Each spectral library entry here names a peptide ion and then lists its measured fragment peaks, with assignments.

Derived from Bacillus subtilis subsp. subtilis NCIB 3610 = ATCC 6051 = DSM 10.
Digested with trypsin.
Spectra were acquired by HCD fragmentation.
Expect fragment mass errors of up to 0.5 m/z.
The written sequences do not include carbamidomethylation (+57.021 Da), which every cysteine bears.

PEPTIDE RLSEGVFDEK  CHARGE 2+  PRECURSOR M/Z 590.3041
BEGIN PEAKS
• 213.20,"6"
• 215.13,"5"
• 225.17,"14"
• 226.10,"5"
• 229.14,"5"
• 230.19,"7"
• 240.05,"16"
• 241.06,"5"
• 242.15,"9" [a2]
• 243.13,"6"
• 245.19,"7"
• 255.09,"8"
• 256.11,"6"
• 258.15,"72"
• 259.10,"10"
• 263.19,"11"
• 272.23,"7"
• 276.11,"50" [y2]
• 276.96,"6"
• 313.17,"5"
• 329.14,"5" [a3]
• 344.25,"5"
• 355.11,"5"
• 373.09,"6" [y3-H2O]
• 378.07,"5"
• 390.18,"5"
• 391.15,"14" [y3]
• 443.47,"5"
• 461.12,"10"
• 486.26,"12" [b4]
• 526.31,"6" [b5-NH3]
• 538.20,"11" [y4]
• 543.22,"16" [b5]
• 544.20,"7" [b5+i]
• 572.27,"24"
• 573.23,"7"
• 581.68,"23"
• 614.27,"20" [a6]
• 615.26,"7"
• 642.25,"41" [b6]
• 643.25,"6" [b6+i]
• 708.16,"8"
• 709.19,"12"
• 710.32,"13"
• 761.32,"15" [a7]
• 789.22,"16" [b7]
• 806.29,"5" [y7-NH3]
• 832.51,"12"
• 837.15,"5"
• 838.27,"14"
• 839.33,"17"
• 887.30,"14" [b8-NH3]
• 904.34,"100" [b8]
• 905.38,"30" [b8+i]
• 936.36,"6"
• 937.40,"31"
• 938.37,"52"
• 939.38,"10"
• 1005.39,"10" [y9-H2O or a9]
• 1033.39,"22" [b9]
• 1034.39,"7" [b9+i]
• 1050.44,"11"
• 1051.49,"21"
• 1052.50,"6"
END PEAKS
Probability: 0.99

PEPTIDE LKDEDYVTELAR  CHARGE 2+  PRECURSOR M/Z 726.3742
BEGIN PEAKS
• 212.92,"12"
• 220.08,"18"
• 225.14,"20" [b2-NH3]
• 226.12,"14"
• 227.21,"45"
• 235.12,"14"
• 242.23,"51" [b2]
• 243.05,"19"
• 244.13,"20"
• 245.16,"15"
• 246.10,"15" [y2]
• 248.04,"100"
• 253.09,"30"
• 254.09,"17"
• 272.09,"17"
• 280.15,"20"
• 304.19,"51"
• 308.12,"19"
• 314.24,"17"
• 319.10,"14"
• 342.23,"14"
• 357.14,"34" [b3]
• 359.26,"35" [y3]
• 360.18,"19"
• 369.21,"20"
• 374.14,"12"
• 391.06,"14"
• 395.16,"53"
• 401.12,"14"
• 413.12,"37"
• 417.29,"18"
• 446.09,"11"
• 456.25,"18"
• 474.17,"27"
• 481.98,"15"
• 486.16,"12" [b4]
• 488.17,"30" [y4]
• 491.14,"17"
• 500.05,"35"
• 508.14,"24"
• 530.10,"12"
• 589.19,"57" [y5]
• 593.21,"25"
• 601.38,"17"
• 661.07,"31"
• 662.32,"65"
• 669.81,"69" [y11^2]
• 674.77,"13"
• 688.31,"51" [y6]
• 689.40,"12" [y6+i]
• 694.19,"15"
• 708.25,"20"
• 709.26,"14"
• 717.98,"13"
• 851.36,"99" [y7]
• 852.35,"25" [y7+i]
• 966.37,"63" [y8]
• 967.37,"13" [y8+i]
• 1077.39,"13"
• 1095.51,"71" [y9]
• 1096.52,"19" [y9+i]
• 1190.41,"15"
• 1191.52,"34"
• 1192.55,"17"
END PEAKS
Probability: 0.99